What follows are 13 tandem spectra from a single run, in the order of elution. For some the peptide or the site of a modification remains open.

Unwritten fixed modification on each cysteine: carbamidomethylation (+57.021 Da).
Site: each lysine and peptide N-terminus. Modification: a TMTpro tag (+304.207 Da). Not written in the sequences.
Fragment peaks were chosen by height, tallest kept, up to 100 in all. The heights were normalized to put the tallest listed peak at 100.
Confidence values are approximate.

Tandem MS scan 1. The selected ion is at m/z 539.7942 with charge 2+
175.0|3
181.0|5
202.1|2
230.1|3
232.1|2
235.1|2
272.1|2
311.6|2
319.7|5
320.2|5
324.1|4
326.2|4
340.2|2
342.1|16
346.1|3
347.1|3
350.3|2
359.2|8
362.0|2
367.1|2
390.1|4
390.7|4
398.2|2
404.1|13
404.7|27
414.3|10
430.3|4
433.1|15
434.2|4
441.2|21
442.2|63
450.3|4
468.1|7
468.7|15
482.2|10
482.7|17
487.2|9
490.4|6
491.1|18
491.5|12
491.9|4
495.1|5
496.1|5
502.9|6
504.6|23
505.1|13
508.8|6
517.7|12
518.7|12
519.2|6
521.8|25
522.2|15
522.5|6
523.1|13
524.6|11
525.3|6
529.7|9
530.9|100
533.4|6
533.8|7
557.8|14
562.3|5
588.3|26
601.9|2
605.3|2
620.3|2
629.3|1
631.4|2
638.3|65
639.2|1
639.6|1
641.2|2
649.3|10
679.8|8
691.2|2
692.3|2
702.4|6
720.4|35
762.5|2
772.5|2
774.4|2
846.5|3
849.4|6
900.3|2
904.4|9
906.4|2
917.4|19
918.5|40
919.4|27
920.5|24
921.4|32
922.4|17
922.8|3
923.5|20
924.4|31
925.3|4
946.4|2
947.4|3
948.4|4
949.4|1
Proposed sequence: GEASAPSR
Posterior probability: 0.80
Not ruled out: something else (0.20)
Peak identities: 175.0 -> y1, 342.1 -> y3-NH3, 359.2 -> y3, 430.3 -> y4, 491.1 -> b2, 530.9 -> prec-H2O 2+, 562.3 -> b3, 588.3 -> y6, 631.4 -> b4-H2O, 649.3 -> b4, 702.4 -> b5-H2O, 720.4 -> b5, 904.4 -> b7

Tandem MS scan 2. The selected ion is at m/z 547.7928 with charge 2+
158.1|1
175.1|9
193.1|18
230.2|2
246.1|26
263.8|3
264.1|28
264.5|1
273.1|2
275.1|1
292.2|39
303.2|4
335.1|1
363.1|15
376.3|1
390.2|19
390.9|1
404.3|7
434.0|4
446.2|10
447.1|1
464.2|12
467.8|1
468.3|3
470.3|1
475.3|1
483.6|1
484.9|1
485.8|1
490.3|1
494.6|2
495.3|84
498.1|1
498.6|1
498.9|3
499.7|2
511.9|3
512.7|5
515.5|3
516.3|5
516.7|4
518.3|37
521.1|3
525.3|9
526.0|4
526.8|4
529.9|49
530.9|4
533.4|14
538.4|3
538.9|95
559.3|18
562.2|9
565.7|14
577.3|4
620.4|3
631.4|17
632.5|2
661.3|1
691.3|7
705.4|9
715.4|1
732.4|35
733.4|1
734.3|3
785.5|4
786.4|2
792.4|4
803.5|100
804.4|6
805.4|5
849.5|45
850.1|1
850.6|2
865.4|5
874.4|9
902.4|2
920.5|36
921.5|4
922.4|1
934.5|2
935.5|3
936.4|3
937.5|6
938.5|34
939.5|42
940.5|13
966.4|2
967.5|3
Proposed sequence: VESGGADR
Posterior probability: 0.75
Not ruled out: something else (0.25)
Peak identities: 175.1 -> y1, 404.3 -> b1, 515.5 -> b2-H2O, 533.4 -> b2, 538.9 -> prec-H2O 2+, 562.2 -> y6, 620.4 -> b3, 691.3 -> y7, 734.3 -> b5, 920.5 -> b7, 921.5 -> b7 13C

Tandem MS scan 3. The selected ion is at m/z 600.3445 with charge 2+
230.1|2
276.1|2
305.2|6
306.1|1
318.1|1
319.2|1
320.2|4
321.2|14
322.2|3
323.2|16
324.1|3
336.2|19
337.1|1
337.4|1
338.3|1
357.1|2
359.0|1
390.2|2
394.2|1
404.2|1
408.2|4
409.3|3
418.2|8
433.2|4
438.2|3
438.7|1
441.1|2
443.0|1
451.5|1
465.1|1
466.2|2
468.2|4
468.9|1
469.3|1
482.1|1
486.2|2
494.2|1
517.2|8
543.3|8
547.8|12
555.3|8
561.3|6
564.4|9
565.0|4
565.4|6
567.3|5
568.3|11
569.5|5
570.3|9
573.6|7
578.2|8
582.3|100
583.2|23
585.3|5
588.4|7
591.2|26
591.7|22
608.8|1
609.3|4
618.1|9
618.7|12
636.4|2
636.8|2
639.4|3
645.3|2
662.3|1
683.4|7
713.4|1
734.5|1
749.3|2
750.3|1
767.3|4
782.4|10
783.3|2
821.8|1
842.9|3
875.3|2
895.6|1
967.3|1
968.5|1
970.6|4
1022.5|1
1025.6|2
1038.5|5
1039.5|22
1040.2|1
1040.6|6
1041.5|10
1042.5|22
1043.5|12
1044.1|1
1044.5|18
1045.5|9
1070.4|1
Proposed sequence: LHQPTSGR
Posterior probability: 0.60
Not ruled out: something else (0.40)
Peak identities: 323.2 -> y6 2+, 390.2 -> a1, 418.2 -> b1, 517.2 -> y5, 555.3 -> b2, 591.2 -> prec-H2O 2+, 645.3 -> y6, 683.4 -> b3, 782.4 -> y7, 783.3 -> y7 13C, 1025.6 -> b7

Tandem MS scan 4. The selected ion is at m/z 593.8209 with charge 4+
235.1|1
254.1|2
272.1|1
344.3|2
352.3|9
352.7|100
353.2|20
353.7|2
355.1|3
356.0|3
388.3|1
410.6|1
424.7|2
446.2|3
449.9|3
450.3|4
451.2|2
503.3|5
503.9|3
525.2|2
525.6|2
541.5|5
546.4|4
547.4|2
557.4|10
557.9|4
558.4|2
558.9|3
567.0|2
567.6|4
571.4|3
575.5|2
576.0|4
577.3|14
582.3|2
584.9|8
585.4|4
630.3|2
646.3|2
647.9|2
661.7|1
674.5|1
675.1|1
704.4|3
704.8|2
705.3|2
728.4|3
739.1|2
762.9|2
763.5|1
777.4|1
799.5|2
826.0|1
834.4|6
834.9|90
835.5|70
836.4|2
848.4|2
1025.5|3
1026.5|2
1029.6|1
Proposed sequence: GYGHEPLHVSGDDPRK
Posterior probability: 0.85
Not ruled out: something else (0.15)
Intensity explained: 47%
From protein: Probable phosphoketolase (KY5_7543c, A0A291QLH4)
Peak identities: 352.7 -> y3 2+, 424.7 -> b5 2+, 557.4 -> b13 3+, 582.3 -> b3, 647.9 -> b9 2+, 704.4 -> y3, 762.9 -> y11 2+, 834.9 -> b13 2+

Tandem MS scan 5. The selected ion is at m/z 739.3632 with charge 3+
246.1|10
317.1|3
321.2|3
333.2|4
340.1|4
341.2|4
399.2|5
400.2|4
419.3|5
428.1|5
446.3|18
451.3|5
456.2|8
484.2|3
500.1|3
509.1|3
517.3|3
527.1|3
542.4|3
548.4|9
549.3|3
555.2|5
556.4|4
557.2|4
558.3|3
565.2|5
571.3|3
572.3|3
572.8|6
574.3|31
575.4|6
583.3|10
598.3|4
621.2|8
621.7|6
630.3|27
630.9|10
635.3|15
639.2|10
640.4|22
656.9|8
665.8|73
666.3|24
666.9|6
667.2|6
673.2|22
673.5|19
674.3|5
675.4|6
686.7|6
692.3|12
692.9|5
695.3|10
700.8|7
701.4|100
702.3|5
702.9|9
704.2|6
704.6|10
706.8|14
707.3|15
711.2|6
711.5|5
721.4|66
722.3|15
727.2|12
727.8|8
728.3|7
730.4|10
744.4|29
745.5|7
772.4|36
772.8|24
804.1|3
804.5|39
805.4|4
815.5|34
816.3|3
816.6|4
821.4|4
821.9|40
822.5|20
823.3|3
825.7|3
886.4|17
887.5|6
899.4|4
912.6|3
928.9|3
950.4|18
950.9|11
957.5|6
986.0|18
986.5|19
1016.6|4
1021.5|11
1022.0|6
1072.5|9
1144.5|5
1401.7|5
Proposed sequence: no peptide assigned

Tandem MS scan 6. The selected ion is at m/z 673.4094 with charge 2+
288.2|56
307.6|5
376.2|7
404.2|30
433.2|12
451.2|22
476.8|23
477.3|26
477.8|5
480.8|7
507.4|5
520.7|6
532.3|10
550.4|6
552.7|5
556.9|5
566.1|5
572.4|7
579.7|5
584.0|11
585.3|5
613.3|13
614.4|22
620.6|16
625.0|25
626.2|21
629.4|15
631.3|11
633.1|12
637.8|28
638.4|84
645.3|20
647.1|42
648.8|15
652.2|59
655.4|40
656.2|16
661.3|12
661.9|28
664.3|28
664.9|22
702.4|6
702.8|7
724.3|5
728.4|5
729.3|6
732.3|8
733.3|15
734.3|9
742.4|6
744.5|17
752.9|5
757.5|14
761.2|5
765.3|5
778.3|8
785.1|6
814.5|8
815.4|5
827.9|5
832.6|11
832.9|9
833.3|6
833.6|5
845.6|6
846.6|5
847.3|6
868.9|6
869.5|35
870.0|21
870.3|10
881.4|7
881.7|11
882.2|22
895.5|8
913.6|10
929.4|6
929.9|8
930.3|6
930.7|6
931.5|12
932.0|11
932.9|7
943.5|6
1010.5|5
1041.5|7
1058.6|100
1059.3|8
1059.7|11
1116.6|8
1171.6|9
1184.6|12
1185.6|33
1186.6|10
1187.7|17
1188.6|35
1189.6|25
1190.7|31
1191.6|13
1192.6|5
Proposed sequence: QVVLAQDLR
Posterior probability: 0.90
Not ruled out: -
Intensity explained: 22%
From protein: DNA 3'-5' helicase (KY5_6030c, A0A291QHL9)
Peak identities: 288.2 -> y2, 433.2 -> b1, 532.3 -> b2, 585.3 -> y5-NH3, 613.3 -> b3-H2O, 614.4 -> b3-NH3, 631.3 -> b3, 664.3 -> prec-H2O 2+, 744.5 -> b4, 814.5 -> y7, 895.5 -> y8-H2O, 913.6 -> y8, 943.5 -> b6, 1041.5 -> b7-NH3, 1058.6 -> b7, 1171.6 -> b8

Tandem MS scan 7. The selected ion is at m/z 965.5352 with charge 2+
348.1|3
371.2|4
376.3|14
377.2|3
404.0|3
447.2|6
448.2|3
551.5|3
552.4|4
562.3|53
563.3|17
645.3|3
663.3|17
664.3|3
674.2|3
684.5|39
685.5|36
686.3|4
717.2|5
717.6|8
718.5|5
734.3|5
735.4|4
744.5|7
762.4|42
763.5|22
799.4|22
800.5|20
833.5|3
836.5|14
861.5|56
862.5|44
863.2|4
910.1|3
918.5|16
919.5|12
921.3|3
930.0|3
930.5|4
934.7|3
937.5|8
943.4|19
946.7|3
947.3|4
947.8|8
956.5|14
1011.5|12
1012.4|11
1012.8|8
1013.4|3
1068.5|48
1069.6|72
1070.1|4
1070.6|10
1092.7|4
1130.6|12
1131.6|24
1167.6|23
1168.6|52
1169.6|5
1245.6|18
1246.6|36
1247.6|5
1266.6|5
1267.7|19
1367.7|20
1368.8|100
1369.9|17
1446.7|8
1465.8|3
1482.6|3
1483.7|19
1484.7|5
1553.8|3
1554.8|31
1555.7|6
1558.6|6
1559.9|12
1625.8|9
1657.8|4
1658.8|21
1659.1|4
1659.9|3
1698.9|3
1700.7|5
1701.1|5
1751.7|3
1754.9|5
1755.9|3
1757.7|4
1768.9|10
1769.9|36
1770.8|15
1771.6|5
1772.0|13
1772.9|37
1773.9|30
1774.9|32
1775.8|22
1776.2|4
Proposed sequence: no confident match

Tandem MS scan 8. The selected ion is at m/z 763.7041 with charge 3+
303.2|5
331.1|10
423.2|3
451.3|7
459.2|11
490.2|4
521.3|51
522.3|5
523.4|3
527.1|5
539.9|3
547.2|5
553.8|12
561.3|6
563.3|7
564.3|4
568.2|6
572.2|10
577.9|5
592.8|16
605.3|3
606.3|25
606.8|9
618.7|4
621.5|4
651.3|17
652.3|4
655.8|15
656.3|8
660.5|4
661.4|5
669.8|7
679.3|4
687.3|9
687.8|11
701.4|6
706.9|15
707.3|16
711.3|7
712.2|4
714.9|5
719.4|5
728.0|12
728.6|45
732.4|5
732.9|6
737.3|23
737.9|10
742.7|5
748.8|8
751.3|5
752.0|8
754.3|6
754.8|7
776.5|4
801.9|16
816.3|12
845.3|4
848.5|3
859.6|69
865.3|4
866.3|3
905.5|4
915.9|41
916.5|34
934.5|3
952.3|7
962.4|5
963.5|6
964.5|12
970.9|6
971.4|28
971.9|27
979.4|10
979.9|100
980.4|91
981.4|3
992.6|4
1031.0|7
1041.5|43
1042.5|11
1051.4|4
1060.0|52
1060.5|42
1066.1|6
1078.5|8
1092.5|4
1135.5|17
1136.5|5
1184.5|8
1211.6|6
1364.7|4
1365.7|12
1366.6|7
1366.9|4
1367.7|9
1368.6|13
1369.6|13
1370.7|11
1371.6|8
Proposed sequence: unidentified

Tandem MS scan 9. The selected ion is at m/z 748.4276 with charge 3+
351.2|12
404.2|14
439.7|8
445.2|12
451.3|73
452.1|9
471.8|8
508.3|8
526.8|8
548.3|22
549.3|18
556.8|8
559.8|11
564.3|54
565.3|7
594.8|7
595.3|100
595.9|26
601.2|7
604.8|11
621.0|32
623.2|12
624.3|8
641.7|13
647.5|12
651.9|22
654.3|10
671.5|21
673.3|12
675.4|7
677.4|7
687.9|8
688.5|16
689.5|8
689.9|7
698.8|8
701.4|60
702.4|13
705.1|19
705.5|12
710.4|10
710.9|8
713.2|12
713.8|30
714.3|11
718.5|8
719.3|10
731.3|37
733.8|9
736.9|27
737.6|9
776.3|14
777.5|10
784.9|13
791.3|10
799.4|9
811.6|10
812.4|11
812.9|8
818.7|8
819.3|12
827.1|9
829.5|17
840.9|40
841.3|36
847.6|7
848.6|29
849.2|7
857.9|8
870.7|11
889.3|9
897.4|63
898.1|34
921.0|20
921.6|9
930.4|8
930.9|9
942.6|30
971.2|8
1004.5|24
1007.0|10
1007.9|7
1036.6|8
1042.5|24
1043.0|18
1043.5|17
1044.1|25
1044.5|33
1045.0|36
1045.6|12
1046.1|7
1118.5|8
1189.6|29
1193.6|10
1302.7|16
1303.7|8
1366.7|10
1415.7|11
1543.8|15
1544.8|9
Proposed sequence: no peptide assigned

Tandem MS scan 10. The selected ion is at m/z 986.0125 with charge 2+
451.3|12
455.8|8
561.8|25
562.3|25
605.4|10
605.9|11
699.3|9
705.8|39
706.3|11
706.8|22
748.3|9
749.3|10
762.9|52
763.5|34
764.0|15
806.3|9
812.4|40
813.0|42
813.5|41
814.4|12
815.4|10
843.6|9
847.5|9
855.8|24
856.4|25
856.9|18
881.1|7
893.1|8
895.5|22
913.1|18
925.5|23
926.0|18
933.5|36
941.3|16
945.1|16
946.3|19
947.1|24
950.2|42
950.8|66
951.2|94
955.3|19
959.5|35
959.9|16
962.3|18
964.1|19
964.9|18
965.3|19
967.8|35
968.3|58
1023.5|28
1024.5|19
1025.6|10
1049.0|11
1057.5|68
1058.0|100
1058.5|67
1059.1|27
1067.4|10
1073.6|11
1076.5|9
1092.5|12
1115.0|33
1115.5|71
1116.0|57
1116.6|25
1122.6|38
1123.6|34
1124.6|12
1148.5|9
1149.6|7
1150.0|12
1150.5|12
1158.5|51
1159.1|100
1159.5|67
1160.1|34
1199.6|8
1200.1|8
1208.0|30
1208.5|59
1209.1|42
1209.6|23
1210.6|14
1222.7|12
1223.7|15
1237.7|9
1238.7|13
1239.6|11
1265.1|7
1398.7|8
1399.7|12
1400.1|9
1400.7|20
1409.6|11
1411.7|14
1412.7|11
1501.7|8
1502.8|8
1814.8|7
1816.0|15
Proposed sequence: no peptide assigned

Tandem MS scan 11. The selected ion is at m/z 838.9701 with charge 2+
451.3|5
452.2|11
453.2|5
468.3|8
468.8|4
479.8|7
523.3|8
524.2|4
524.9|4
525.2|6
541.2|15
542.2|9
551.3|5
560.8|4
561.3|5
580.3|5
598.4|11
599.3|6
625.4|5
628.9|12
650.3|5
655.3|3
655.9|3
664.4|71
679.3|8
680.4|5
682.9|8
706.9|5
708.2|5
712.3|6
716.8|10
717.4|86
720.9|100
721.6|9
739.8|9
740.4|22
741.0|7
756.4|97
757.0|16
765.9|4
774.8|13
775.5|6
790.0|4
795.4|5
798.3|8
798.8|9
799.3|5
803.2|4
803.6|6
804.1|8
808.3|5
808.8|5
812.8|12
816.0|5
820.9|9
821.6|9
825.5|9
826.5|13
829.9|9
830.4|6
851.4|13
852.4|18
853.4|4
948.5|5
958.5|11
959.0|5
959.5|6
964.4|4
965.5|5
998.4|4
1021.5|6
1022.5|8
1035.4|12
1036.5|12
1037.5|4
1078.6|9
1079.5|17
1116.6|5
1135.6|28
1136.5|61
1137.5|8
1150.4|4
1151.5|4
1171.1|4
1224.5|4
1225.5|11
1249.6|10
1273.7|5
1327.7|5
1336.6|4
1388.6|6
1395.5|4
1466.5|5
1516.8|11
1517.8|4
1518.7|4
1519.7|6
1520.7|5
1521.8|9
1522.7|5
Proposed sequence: not identified

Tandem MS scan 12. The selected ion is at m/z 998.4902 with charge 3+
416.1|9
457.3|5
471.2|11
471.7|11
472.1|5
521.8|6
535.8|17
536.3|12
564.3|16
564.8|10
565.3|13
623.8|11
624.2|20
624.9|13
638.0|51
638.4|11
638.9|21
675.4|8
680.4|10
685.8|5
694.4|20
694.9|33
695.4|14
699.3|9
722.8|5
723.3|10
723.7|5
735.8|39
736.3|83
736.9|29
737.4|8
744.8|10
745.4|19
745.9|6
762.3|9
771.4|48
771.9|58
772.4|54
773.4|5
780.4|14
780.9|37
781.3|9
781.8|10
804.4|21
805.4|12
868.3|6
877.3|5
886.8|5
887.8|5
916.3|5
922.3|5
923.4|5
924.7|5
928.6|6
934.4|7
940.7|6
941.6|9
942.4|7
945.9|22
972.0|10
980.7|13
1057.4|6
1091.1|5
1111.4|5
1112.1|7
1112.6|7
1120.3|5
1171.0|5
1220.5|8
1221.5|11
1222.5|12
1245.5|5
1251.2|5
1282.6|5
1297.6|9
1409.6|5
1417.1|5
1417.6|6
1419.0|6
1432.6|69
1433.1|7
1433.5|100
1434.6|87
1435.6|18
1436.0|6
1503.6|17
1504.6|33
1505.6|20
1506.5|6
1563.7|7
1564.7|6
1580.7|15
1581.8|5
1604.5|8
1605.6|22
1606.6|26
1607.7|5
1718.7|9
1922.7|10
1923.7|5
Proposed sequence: unassigned

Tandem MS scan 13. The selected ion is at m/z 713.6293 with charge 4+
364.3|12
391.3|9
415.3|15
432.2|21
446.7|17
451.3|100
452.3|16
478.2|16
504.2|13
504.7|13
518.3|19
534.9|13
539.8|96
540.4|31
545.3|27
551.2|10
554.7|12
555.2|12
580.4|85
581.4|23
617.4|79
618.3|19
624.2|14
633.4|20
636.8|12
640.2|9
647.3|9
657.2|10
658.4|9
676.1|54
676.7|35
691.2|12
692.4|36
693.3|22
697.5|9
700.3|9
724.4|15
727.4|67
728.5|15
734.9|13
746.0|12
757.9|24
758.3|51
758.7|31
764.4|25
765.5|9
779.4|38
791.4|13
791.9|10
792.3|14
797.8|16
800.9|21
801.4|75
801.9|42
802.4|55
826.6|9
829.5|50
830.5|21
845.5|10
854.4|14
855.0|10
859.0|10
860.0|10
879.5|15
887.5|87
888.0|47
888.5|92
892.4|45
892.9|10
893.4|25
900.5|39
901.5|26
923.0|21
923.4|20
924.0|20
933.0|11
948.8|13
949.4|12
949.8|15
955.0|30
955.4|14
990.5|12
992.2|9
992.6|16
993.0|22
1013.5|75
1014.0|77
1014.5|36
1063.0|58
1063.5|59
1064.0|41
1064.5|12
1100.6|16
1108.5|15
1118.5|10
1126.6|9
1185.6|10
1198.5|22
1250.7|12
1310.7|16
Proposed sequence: no peptide assigned

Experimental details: The sample was sourced from Streptomyces formicae. Recorded for this sample: material: whole-cell biomass; medium: SFM agar; time: 5 days growth. Digestion was done with trypsin. Which instrument and fragmentation? Orbitrap Eclipse and CID. Fragments were measured at unit resolution, so match them within 0.5 m/z.